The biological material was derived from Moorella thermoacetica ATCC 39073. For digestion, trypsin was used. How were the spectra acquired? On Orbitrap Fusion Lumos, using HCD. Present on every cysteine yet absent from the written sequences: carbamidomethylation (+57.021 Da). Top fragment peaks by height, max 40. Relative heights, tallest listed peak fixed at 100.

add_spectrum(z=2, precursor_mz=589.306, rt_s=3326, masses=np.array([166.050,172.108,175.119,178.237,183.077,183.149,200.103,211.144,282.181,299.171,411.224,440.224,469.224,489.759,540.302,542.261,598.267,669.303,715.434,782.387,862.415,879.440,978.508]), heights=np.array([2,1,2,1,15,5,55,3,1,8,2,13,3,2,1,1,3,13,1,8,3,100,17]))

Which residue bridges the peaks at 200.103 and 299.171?
The interval measures 99.068 and matches valine (V), residue mass 99.068.

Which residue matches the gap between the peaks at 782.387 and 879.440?
The gap equals 97.053 and corresponds to proline (P), which has a residue mass of 97.053.

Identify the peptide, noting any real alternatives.
AQVPLAEMYR
Probability: 99%
Alternatives: -

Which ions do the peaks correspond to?
  879.440 y7
  200.103 b2
  978.508 y8
  183.077 b2-NH3
  440.224 y7++
  669.303 y5
  299.171 b3
  782.387 y6
  183.149 int(PL-CO)
  469.224 y3
  598.267 y4
  862.415 y7-NH3
  211.144 int(PL)
  175.119 y1
  489.759 y8++
  411.224 int(PLAE)
  282.181 int(PLA)
  172.108 a2
  542.261 int(PLAEM)

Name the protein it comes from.
Elongation factor G (Moth_1142, Q2RJD3), residues 628 to 637; the same sequence is also encoded elsewhere (other genes: 1).